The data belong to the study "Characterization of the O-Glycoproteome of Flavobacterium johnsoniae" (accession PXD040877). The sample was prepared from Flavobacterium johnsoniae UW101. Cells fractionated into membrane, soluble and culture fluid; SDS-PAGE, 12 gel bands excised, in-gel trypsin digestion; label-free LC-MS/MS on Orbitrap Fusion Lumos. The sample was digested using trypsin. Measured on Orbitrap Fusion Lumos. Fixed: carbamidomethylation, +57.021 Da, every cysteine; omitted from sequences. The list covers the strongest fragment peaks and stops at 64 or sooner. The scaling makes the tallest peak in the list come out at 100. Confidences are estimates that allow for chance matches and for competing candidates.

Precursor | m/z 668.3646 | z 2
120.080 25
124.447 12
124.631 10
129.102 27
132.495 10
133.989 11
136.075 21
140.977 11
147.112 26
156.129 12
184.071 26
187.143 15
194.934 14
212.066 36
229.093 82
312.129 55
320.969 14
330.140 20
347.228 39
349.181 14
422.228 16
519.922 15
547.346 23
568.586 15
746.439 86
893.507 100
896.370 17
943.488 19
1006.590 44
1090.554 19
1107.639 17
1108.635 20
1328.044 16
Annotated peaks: imm(F) 120.080, y1-18 129.102, y1 147.112, b2-17 212.066, b2 229.093, b3-18 312.129, b3 330.140, y3 347.228, y5 547.346, y7 746.439, y8 893.507, y9 1006.590, y10 1107.639, y10+i 1108.635
Possible sequences:
- NNTLFAQSISLK | 0.99
Mods: none
Elemental formula: C59H98N16O19
Share of listed intensity explained: 68%
Backbone bonds with an ion: 7 of 11
From protein: Phosphoenolpyruvate carboxykinase (ATP) (pckA, A5FK68)
Location: 3-14
Organism: Flavobacterium johnsoniae
Observed mass: 1334.715 Da
Peptide ends: one end was not made by the enzyme
Residues the ladder does not order: A6-Q7, S8-I9, S10-L11